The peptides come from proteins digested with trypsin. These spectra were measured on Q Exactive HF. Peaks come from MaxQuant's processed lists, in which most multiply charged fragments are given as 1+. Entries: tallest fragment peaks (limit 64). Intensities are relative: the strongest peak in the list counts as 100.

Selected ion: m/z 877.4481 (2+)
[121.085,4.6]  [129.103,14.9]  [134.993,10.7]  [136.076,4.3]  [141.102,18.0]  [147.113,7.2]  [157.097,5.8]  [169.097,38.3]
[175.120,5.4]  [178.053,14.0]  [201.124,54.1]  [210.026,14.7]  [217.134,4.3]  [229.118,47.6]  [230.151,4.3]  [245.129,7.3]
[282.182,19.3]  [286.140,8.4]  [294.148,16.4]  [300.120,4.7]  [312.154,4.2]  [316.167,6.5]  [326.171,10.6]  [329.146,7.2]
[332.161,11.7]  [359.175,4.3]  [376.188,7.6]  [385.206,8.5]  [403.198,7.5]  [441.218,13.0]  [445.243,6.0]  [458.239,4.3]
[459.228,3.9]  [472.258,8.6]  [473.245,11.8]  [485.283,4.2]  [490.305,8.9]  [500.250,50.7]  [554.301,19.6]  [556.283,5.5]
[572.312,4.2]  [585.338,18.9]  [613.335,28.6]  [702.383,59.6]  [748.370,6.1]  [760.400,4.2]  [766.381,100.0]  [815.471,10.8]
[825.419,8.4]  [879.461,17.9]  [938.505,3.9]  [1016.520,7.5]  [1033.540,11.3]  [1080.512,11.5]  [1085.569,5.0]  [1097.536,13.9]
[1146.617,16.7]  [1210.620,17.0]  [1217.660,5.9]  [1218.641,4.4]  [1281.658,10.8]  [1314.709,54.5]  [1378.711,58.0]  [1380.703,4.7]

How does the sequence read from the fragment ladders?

At charge 2+, a precursor m/z of 877.4481 gives a neutral mass of 1752.882 Da.

y ions in order from the C-terminus, measured from water plus a proton (19.018):
y1 147.113: +128.095 = K
y2 294.148: +147.035 = M(+15.99)
y3 441.218: +147.070 = F
y4 554.301: +113.083 = L/I
y6 766.381: +212.080 = possibly D + P (order not shown)
y7 879.461: +113.080 = L/I
y? 1097.536: +218.075 = possibly A + M(+15.99), or M + S (order not shown)
y? 1210.620: +113.084 = L/I
y? 1281.658: +71.038 = A
y? 1378.711: +97.053 = P
How far from the last y ion to MH+? 375.18 = residues left unassigned

For the b series, read from the N-terminus and start from a proton (1.007):
b2 229.118: +228.111 = possibly D + L/I, or E + V, or M + P (order not shown)
b3 376.188: +147.070 = F
b4 473.245: +97.057 = P
b? 1085.569: +612.324 = residues left unassigned

The complement of y 766.381 lies 97.05 from b 1085.569: P
The complement of y 554.301 lies 115.03 from b 1085.569: D

From these steps alone: (228.111 Da)FPAL(218.075 Da)LPDLFM[Oxidation]K. L = Leu or Ile.

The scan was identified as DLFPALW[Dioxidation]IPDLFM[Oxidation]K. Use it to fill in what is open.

228.111 = DL (calculated 228.111)
218.075 = W[Dioxidation] (calculated 218.069)
The peptide's calculated mass is 1752.880 Da.

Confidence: 0.90
Assigned peaks:
129.103  y1-H2O
141.102  PA-CO internal
147.113  y1
169.097  PA internal
201.124  a2
217.134  FP-CO internal
229.118  b2
230.151  y2-CH4SO
245.129  FP internal
282.182  PAL internal
294.148  y2
316.167  FPA internal
326.171  IPD internal
332.161  LW[Dioxidation] internal
376.188  b3
403.198  ALW[Dioxidation] internal
441.218  y3
445.243  a4
473.245  b4
490.305  y4-CH4SO
500.250  PALW[Dioxidation] internal
554.301  y4
613.335  PALW[Dioxidation]I internal
702.383  y6-CH4SO
748.370  y6-H2O
766.381  y6
815.471  y7-CH4SO
879.461  y7
1033.540  y8-CH4SO
1080.512  y8-NH3
1085.569  b9
1097.536  y8
1146.617  y9-CH4SO
1210.620  y9
1217.660  y10-CH4SO
1281.658  y10
1314.709  y11-CH4SO
1378.711  y11